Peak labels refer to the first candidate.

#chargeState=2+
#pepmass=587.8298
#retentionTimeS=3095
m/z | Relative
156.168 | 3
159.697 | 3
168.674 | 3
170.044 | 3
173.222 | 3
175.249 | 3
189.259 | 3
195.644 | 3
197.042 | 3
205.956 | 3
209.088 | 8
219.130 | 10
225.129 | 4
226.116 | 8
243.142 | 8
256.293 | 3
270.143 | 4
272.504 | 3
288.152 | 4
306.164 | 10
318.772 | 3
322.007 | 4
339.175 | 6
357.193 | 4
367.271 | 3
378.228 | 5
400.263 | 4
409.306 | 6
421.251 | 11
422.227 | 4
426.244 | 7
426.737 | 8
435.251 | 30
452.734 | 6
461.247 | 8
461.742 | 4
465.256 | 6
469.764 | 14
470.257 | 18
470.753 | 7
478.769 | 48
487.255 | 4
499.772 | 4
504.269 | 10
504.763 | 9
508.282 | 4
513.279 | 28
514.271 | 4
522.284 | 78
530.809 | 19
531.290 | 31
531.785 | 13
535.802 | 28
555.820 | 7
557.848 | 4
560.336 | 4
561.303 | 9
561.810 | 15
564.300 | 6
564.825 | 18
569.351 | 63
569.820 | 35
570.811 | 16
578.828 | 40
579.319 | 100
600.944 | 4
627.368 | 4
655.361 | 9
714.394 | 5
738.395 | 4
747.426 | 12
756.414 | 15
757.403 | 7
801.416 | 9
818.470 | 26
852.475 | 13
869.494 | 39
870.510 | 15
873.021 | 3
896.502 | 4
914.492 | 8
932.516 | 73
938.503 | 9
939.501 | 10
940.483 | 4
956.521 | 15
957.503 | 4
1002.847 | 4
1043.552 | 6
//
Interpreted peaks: y2 +SI 219.130 | y3 +S 306.164 | y7 747.426 | y8 +A 818.470 | y9 +N 932.516 | y10 2+ +K 530.809 | b2 +NK 243.142 | b3 +N 357.193 | b6 +ARA 655.361 | b7 +T 756.414 | b8 +L 869.494 | b8 2+ 435.251 | b9 +S 956.521 | b9 2+ 478.769 | b10 +S 1043.552 | b10 2+ 522.284 | y3-H2O 288.152 | y9-H2O 914.492 | b2-NH3 226.116 | b3-H2O 339.175 | b7-H2O 738.395 | b8-NH3 852.475 | b8-H2O 2+ 426.244 | b8-NH3 2+ 426.737 | b9-H2O 938.503 | b9-NH3 939.501 | b9-H2O 2+ 469.764 | b9-NH3 2+ 470.257 | b10-H2O 2+ 513.279 | a6 627.368 | precursor-H2O 2+ 578.828 | precursor-NH3 2+ 579.319
Match: NKNARATLSSI - 0.99
PTMs: none; Molecular formula: C48H87N17O17; Monoisotopic mass: 1173.6466 Da; Error: -1.3 ppm; Matched intensity: 59%

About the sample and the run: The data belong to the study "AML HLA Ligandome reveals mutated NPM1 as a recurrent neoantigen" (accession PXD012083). organism=Homo sapiens. Conditions of this sample: material: peripheral blood mononuclear cells; clinical group: acute myeloid leukemia; extract: HLA-bound peptides (immunoprecipitation). Protease digestion: not performed. Fragmentation by CID.